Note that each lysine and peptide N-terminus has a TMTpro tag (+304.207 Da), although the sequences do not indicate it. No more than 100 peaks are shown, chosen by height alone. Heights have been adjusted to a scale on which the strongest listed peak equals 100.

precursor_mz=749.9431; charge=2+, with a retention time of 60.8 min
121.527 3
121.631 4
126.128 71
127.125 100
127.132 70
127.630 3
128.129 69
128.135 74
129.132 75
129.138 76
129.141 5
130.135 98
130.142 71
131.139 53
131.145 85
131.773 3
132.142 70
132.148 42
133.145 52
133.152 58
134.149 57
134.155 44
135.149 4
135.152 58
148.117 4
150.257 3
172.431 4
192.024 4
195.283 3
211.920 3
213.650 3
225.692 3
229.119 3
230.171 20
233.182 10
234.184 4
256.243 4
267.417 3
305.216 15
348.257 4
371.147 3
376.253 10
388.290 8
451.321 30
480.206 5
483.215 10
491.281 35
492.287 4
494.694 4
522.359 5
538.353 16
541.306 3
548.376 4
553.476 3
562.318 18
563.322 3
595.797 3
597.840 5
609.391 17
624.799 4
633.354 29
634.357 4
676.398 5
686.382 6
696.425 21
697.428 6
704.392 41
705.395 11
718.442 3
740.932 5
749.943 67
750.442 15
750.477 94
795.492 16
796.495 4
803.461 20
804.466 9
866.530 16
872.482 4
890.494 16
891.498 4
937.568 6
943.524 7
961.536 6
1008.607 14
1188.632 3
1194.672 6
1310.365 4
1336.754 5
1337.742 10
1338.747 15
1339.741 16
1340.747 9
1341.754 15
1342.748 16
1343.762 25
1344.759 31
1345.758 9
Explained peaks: 126.13: tag reporter, 127.13: tag reporter, 127.13: tag reporter, 128.13: tag reporter, 128.14: tag reporter, 129.13: tag reporter, 129.14: tag reporter, 129.14: tag reporter, 130.14: tag reporter, 130.14: tag reporter, 131.14: tag reporter, 131.15: tag reporter, 132.14: tag reporter, 132.15: tag reporter, 133.15: tag reporter, 133.15: tag reporter, 134.15: tag reporter, 134.16: tag reporter, 135.15: tag reporter, 135.15: tag reporter, 305.22: intact tag, 348.26: a1, 376.25: b1, 451.32: y1, 491.28: b2, 492.29: b2 13C, 538.35: y2, 562.32: b3, 563.32: b3 13C, 609.39: y3, 633.35: b4, 634.36: b4 13C, 676.40: a5, 686.38: b5-H2O, 696.43: y4, 697.43: y4 13C, 704.39: b5, 705.40: b5 13C, 740.93: precursor-H2O++, 749.94: precursor++, 750.44: precursor++ 13C, 795.49: y5, 796.50: y5 13C, 803.46: b6, 804.47: b6 13C, 866.53: y6, 872.48: b7-H2O, 890.49: b7, 891.50: b7 13C, 937.57: y7, 943.52: b8-H2O, 961.54: b8, 1008.61: y8
What it could be: {"ADAAAVSASK": "very high, 99%"}
PTMs: only the fixed ones
Chemical formula: C52[13C]14H113N13[15N]4O21
Bond coverage: 9 of 9
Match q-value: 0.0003
From protein: Isoform 2 of Deoxyuridine 5'-triphosphate nucleotidohydrolase (Dut, Q9CQ43-2)
Position in protein: 43-52
Species: Mus musculus

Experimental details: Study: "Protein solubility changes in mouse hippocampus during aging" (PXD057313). Biological source: Mus musculus. The study examines how protein solubility changes in the mouse hippocampus during aging, profiling soluble and insoluble protein fractions. Samples from different ages and fractions were labelled with 18-plex TMT, pooled, and fractionated by basic pH reverse phase chromatography, so each run holds all conditions. Sample conditions: run type: fraction series; material: hippocampus; fraction: 40. Digestion: trypsin. How were the spectra acquired? On Orbitrap Exploris 480, using HCD.